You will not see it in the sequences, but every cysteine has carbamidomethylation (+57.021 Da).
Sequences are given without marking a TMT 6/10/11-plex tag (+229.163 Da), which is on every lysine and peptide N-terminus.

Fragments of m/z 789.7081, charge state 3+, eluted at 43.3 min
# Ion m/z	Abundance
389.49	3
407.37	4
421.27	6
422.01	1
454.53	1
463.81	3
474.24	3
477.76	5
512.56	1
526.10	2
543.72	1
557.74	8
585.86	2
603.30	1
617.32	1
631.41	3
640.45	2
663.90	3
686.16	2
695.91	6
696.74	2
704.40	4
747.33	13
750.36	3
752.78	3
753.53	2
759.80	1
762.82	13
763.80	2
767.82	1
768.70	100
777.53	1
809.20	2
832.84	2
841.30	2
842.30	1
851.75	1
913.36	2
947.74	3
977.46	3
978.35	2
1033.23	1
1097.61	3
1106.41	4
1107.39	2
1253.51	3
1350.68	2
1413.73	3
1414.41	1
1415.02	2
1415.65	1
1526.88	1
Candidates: {"QQAM[+15.9949]HLCFENLM[+15.9949]EGIER": "secure"}
Modifications: oxidation on M4 and oxidation on M12 | Molecular formula: C96[13C]4H160N27[15N]O32S3 | Calculated mass: 2366.1020 Da | Error: +0.2 ppm | Matched intensity: 25% | Cleavages seen: 9 of 16 | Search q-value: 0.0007 | Precursor neutral mass: 2366.102 Da
Marked peaks: 474.24 is y4, 750.36 is y6 +M[+15.9949]E, 977.46 is y8 +NL, 1106.41 is y9 +E, 1253.51 is y10 +F, 1413.73 is y11 +C, 832.84 is y13^2 +HL, 704.40 is b4, 421.27 is b5^2 +H, 477.76 is b6^2 +L, 557.74 is b7^2 +C, 631.41 is b8^2 +F, 695.91 is b9^2 +E, 752.78 is b10^2 +N, 947.74 is b13^2 +LM[+15.9949]E, 978.35 is y8 13C, 1107.39 is y9 13C

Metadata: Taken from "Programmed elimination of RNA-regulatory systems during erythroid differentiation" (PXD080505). Species in the dataset: Homo sapiens and Mus musculus. Sample details: material: sorted blood reticulocytes; method: TMT multiplexed, SPS-MS3 with FAIMS; fraction: BPRP fraction 02. The protease here was trypsin. Fragmentation technique: CID. Fragment masses are of low resolution, good to about 0.5 m/z.